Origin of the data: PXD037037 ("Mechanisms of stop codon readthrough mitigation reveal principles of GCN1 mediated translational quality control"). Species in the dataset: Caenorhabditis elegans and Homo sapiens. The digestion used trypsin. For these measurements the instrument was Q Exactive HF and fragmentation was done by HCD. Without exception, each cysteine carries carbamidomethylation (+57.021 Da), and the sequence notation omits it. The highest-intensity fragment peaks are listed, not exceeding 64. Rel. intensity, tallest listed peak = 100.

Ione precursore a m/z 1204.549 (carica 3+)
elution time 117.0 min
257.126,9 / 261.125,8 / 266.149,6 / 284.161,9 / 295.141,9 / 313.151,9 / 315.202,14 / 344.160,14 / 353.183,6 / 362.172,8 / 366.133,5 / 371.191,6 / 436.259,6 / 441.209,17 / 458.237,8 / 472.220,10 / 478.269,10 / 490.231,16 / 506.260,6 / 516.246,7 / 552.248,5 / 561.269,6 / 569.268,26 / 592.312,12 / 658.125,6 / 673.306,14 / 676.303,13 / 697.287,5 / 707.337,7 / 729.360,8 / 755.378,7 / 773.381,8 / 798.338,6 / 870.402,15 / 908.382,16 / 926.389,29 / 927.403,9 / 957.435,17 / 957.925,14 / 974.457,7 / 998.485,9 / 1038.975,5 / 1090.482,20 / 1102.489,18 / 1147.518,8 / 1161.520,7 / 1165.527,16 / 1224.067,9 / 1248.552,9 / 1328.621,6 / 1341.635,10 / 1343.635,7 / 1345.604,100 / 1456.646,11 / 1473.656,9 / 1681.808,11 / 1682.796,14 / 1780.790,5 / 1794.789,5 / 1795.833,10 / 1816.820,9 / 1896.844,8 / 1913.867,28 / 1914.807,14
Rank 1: ASYDPYTQPAAPVSSYPSQQQPSAGYYDNYAPK
Match probability: 0.99
Modifications: none; Calculated mass: 3610.6165 Da; Bond coverage: 17 of 32; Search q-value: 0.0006; From protein: RRM domain-containing protein (hrpf-1, Q9BIB7); Protein positions: 275-307; Neutral mass: 3610.625 Da; Residues whose order the peaks leave open: A1-Y6, P9-A11, P12-S15, S18-Q20, G25-Y26, A31-K33
What each peak is: 1345.604 = y12, 926.389 = b8, 1913.867 = y17, 569.268 = int PSQQQ, 1090.482 = y9, 441.209 = int PSQQ, 957.435 = y17^2+, 490.231 = int PYTQ, 1165.527 = b11, 908.382 = b8-18, 870.402 = y7, 344.160 = int SQQ, 673.306 = y12^2+, 315.202 = y3, 592.312 = y5, 1456.646 = y13-17, 1795.833 = b17, 478.269 = y4, 284.161 = int PVS, 1473.656 = y13, 1816.820 = y16, 313.151 = int PSQ, 1224.067 = y22^2+, 1248.552 = y11, 295.141 = int PSQ-18, 257.126 = int QQ, 1147.518 = b11-18, 1896.844 = y17-17, 261.125 = int PY, 362.172 = int PYT, 707.337 = y6, 1343.635 = y25^2+, 1161.520 = y10, 798.338 = b7, 436.259 = int PAAPV, 266.149 = int PVS-18, 371.191 = int PVSS, 366.133 = int SYD, 1038.975 = y18^2+, 697.287 = b6